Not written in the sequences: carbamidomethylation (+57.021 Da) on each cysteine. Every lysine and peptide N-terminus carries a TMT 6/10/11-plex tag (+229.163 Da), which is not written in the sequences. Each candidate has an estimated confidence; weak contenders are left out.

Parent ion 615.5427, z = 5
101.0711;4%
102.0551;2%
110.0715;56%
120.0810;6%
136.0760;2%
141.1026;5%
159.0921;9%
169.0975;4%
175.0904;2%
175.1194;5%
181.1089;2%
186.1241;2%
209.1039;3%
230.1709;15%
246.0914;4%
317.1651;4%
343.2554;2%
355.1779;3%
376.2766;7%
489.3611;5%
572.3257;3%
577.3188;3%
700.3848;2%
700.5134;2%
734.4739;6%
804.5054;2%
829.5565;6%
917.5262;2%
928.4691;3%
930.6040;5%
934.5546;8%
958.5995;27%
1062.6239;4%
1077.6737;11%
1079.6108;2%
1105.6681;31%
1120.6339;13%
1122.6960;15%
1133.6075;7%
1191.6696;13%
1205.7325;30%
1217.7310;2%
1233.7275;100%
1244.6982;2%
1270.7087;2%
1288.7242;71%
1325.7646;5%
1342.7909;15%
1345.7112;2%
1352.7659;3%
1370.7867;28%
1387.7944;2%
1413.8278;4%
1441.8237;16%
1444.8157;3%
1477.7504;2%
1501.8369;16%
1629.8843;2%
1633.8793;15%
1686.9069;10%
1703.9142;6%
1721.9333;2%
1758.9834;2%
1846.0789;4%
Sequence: LKEEFQHAMGGVPAWAETTKR, 0.99
Modified residues: only the fixed ones | Theoretical neutral mass: 3072.6787 Da | Share of listed intensity explained: 85% | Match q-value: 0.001 | Protein match: U3 small nucleolar RNA-associated protein 18 homolog (UTP18, Q9Y5J1) | Protein positions: 182-202
Identified fragments: 101.0711 -> Imm-Q | 102.0551 -> Imm-E | 110.0715 -> Imm-H | 120.0810 -> Imm-F | 141.1026 -> internal PA-CO | 159.0921 -> Imm-W | 169.0975 -> internal PA | 175.1194 -> y1+ | 181.1089 -> internal HA-CO | 209.1039 -> internal HA | 230.1709 -> tag ion | 246.0914 -> internal MGG | 343.2554 -> b1+ | 355.1779 -> internal PAW | 700.5134 -> b2+ | 734.4739 -> y4+ | 829.5565 -> b3+ | 917.5262 -> y6-NH3+ | 930.6040 -> a4+ | 934.5546 -> y6+ | 958.5995 -> b4+ | 1077.6737 -> a5+ | 1105.6681 -> b5+ | 1120.6339 -> y7+ | 1191.6696 -> y8+ | 1205.7325 -> a6+ | 1233.7275 -> b6+ | 1270.7087 -> y9-H2O+ | 1288.7242 -> y9+ | 1342.7909 -> a7+ | 1352.7659 -> b7-H2O+ | 1370.7867 -> b7+ | 1387.7944 -> y10+ | 1413.8278 -> a8+ | 1441.8237 -> b8+ | 1444.8157 -> y11+ | 1501.8369 -> y12+ | 1629.8843 -> b10+ | 1686.9069 -> b11+ | 1703.9142 -> y14+

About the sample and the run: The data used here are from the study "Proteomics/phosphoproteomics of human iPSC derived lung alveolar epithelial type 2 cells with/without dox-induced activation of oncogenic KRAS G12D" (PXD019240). Taxon: Homo sapiens. The enzyme used for digestion was trypsin. Instrument of acquisition: Q Exactive HF-X. Fragments with a clear isotope pattern were recalculated as singly charged ions.